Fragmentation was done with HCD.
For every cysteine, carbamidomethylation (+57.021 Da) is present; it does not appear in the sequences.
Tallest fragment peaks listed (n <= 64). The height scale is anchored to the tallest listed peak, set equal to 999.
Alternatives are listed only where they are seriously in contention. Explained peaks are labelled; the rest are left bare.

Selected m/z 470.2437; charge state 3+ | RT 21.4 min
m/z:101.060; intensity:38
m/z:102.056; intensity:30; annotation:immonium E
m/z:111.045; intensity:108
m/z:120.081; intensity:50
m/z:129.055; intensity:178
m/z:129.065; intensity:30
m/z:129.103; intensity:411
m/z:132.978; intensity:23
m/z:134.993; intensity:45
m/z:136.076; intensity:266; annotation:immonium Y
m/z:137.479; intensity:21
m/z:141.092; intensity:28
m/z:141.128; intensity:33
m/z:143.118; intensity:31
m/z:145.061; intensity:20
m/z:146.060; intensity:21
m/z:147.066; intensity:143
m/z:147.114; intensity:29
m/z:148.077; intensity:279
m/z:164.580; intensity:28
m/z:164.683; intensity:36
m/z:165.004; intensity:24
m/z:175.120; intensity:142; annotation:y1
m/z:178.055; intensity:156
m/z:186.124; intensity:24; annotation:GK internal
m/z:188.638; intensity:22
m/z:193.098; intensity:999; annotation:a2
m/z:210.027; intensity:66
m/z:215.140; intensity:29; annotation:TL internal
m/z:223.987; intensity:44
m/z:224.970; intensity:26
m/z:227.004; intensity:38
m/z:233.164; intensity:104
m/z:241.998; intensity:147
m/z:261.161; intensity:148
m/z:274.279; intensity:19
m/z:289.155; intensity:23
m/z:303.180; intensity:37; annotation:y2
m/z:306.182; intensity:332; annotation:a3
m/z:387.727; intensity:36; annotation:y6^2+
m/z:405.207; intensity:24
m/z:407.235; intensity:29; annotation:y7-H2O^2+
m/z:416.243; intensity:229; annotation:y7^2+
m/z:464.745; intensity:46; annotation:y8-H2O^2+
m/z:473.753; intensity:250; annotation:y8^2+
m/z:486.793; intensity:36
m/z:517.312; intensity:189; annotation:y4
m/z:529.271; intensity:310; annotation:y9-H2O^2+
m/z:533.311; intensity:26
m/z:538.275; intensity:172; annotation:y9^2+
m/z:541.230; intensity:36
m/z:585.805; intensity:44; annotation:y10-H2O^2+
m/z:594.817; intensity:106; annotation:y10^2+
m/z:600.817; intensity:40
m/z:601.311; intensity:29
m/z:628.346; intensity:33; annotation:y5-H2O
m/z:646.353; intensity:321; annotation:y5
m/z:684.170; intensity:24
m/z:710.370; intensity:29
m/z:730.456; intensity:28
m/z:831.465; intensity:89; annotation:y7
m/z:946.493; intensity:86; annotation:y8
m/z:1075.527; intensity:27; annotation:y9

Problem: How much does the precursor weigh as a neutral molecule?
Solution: 1407.709 Da, obtained as 3 × (m/z − 1.00728).

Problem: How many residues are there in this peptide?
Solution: 12 amino acid residues.

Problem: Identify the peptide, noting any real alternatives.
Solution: GYLEN[Deamidated]GKETLQR, probability 99%

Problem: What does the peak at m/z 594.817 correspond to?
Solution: m/z 594.817, ion y10^2+, the last 10 residues (LENGKETLQR), charge 2+.

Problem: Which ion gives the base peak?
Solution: The ion a2 gives the peak at m/z 193.098; it corresponds to the first 2 residues (GY), charge 1+, minus CO.

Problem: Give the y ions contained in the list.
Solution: y1, y2, y4, y5, y6, y7, y8, y9 and y10.

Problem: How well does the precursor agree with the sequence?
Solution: We calculate m/z 470.2404, so the error is +7.0 ppm.